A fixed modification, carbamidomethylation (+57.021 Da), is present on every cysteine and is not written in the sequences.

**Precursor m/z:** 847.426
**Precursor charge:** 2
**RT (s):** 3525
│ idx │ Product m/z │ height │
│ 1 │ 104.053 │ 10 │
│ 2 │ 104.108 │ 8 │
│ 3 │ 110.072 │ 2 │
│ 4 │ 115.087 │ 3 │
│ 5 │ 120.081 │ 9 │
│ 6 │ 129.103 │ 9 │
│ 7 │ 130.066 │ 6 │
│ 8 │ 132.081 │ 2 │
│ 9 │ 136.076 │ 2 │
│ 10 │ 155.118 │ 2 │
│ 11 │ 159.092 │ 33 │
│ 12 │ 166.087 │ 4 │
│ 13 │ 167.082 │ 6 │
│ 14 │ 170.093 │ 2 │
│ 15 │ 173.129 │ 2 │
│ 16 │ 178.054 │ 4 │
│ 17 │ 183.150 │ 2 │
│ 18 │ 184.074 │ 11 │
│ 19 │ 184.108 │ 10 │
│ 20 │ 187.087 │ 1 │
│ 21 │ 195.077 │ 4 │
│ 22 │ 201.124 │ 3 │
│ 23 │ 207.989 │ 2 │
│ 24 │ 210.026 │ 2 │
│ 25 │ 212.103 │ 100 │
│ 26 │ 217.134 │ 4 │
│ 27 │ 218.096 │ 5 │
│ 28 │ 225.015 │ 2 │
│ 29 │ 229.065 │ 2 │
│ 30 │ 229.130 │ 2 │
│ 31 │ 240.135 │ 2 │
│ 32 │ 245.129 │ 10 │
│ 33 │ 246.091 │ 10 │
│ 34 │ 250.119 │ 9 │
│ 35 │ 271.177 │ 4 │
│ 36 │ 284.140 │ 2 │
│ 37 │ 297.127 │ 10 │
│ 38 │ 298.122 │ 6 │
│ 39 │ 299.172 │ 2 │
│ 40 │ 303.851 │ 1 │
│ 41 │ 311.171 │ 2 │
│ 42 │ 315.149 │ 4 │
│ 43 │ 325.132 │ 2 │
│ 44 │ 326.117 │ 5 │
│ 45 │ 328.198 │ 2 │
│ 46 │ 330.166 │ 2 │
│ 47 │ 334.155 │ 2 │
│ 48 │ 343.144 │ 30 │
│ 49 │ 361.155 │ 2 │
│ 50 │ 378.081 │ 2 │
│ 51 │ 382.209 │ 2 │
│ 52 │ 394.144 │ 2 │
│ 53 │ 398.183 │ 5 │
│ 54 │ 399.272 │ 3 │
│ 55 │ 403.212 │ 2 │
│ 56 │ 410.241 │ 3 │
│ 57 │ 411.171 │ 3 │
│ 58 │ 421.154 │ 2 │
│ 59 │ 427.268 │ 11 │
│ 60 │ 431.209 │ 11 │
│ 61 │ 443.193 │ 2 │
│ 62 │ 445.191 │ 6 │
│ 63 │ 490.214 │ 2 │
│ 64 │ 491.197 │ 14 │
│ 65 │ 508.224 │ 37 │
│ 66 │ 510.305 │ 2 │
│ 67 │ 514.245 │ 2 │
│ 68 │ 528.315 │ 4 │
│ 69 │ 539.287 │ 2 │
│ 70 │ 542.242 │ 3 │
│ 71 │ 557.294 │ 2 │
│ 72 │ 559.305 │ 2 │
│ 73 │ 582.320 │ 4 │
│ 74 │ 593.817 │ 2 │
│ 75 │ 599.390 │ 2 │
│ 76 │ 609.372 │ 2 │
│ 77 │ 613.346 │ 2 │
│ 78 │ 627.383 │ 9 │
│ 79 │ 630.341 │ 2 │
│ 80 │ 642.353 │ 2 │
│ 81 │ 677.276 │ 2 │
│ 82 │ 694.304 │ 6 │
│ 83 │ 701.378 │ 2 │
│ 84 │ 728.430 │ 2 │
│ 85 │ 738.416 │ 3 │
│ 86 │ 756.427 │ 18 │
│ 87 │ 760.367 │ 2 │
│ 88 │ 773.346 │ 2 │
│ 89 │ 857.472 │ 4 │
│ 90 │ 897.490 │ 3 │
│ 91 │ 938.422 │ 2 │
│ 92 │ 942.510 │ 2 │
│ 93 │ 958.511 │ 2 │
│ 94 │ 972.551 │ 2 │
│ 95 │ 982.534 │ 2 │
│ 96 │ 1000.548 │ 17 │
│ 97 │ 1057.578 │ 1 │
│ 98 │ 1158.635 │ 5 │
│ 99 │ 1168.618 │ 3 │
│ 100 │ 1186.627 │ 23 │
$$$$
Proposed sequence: KAAGVTVEPFWPNMF
Match probability: 99%
Other candidates: none in contention
Molecular formula: C81H116N18O20S
Neutral mass: 1692.837 Da
Order not fixed by the main ion series: K1-A3, P9-F10
Ions assigned:
immonium M 104.053
immonium F 120.081
immonium W 159.092
y1+ 166.087
b3+ 271.177
y2+ 297.127
int(AAGV) 299.172
b4-NH3+ 311.171
b4+ 328.198
int(TVE) 330.166
int(PNM) 343.144
y3-NH3+ 394.144
int(WPN) 398.183
a5+ 399.272
b5-NH3+ 410.241
y3+ 411.171
b5+ 427.268
int(PFW) 431.209
y4-H2O+ 490.214
y4-NH3+ 491.197
y4+ 508.224
b6-H2O+ 510.305
b6+ 528.315
b11++ 593.817
a7+ 599.390
b7-H2O+ 609.372
b7+ 627.383
y5-NH3+ 677.276
y5+ 694.304
a8+ 728.430
b8-H2O+ 738.416
b8+ 756.427
int(PFWPNM) 773.346
y7+ 938.422
a10+ 972.551
b10-H2O+ 982.534
b10+ 1000.548
a11+ 1158.635
b11-H2O+ 1168.618
b11+ 1186.627

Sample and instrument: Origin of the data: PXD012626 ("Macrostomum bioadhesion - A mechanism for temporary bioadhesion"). Source organism: Macrostomum lignano. Sample details: strain: DV1; material: tail tissue; extract: deglycosylated. For digestion, Lys-N was used. Mass spectrometer: Q Exactive. Fragmentation method: HCD.